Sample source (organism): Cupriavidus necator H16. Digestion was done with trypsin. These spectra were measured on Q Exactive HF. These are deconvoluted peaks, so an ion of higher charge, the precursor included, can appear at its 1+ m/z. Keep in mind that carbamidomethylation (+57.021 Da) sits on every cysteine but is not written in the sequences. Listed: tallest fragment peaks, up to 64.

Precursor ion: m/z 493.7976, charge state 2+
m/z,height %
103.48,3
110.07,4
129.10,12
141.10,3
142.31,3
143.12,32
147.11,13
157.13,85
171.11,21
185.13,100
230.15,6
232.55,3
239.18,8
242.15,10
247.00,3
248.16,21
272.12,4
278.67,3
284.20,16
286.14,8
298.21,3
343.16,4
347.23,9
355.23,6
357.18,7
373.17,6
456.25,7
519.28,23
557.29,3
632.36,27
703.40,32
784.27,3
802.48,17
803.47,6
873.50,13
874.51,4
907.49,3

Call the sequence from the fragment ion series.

The 2+ precursor ion, m/z 493.7976, has neutral mass 985.581 Da.

Reading from the C-terminal end, the y series starts at water plus a proton (19.018):
y1 147.11: +128.09 = K
y2 248.16: +101.05 = T
y3 347.23: +99.07 = V
y5 519.28: +172.05 = a gap that fits D + G (order open)
y6 632.36: +113.08 = L/I
y7 703.40: +71.04 = A
y8 802.48: +99.08 = V
y9 873.50: +71.02 = A
Whole peptide (MH+) minus the last y ion: 113.09 = L/I

The b ions, taken from the N-terminus, build up from a proton (1.007):
b2 185.13: +184.12 = a gap that fits A + L/I (order open)
b3 284.20: +99.07 = V
b4 355.23: +71.03 = A

These singly charged ions give only part of the sequence: LAVAL{172.05}VTK. Read L as L or I.

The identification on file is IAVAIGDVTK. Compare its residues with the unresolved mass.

GD weighs 172.048, for the gap of 172.05.
Peptide mass: 985.581 Da (calculated).

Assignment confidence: 99%
Peak identities:
147.11 y1+
248.16 y2+
347.23 y3+
519.28 y5+
632.36 y6+
703.40 y7+
802.48 y8+
873.50 y9+
185.13 b2+
284.20 b3+
355.23 b4+
129.10 y1-H2O+
230.15 y2-H2O+
157.13 a2+
143.12 AV-CO internal
171.11 AV internal
242.15 AVA internal
272.12 GDV internal
286.14 IGD internal
357.18 AIGD internal
373.17 GDVT internal